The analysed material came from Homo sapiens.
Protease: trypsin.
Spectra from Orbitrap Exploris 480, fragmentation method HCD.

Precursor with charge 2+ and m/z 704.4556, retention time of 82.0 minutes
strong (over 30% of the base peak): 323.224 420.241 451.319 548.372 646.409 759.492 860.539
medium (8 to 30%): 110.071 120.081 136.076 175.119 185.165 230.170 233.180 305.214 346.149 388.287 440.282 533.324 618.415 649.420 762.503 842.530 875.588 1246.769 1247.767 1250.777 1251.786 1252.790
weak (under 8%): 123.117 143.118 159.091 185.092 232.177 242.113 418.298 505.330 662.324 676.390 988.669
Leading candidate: [+304.2071]-DLILTPK[+304.2071] - 0.85 / [+304.2071]-DLLLTPK[+304.2071] - 0.15
These differ only by I and L, which have the same mass.
Modifications: a TMTpro tag on the N-terminus and a TMTpro tag on K7; Formula: C53[13C]14H116N10[15N]4O17; Monoisotopic mass: 1406.8994 Da; Intensity explained: 58%; Backbone bonds with an ion: 6 of 6; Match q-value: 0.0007; Order not fixed by the main ion series: none
Ion assignments (top candidate): 548.372 (y2), 759.492 (b4), 646.409 (b3), 420.241 (b1), 860.539 (b5), 451.319 (y1), 305.214 (whole tag), 649.420 (y3), 533.324 (b2), 842.530 (b5-H2O), 762.503 (y4), 618.415 (a3), 875.588 (y5), 505.330 (a2), 988.669 (y6)